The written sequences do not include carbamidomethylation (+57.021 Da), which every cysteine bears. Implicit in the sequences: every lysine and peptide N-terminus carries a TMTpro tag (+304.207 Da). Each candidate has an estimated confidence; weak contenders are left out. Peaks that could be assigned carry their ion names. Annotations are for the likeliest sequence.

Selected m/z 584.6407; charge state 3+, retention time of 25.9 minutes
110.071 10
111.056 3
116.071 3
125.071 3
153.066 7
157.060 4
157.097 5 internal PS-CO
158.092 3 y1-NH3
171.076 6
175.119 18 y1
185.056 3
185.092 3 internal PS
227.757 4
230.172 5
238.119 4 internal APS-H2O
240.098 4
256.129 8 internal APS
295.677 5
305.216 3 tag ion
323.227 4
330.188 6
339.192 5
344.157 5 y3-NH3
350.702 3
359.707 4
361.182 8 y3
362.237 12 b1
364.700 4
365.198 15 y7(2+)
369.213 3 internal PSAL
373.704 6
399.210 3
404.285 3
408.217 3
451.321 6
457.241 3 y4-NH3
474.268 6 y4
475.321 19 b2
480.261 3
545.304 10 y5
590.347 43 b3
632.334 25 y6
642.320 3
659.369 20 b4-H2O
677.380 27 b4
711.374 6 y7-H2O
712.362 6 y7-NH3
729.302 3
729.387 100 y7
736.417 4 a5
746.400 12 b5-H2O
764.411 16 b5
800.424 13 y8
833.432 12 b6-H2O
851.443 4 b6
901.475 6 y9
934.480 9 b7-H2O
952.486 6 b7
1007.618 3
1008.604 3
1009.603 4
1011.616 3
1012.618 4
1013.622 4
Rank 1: GLDSSSTAPSALGER [firm]
Modifications: only the fixed ones | Calculated mass: 1750.9022 Da | Error: -1.1 ppm | Matched intensity: 77% | Bond coverage: 13 of 14 | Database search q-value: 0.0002 | Precursor neutral mass: 1750.900 Da

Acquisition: Source organism: Homo sapiens. Experimental condition: material: cells. Peptides were generated by digestion with trypsin. Fragmentation | HCD.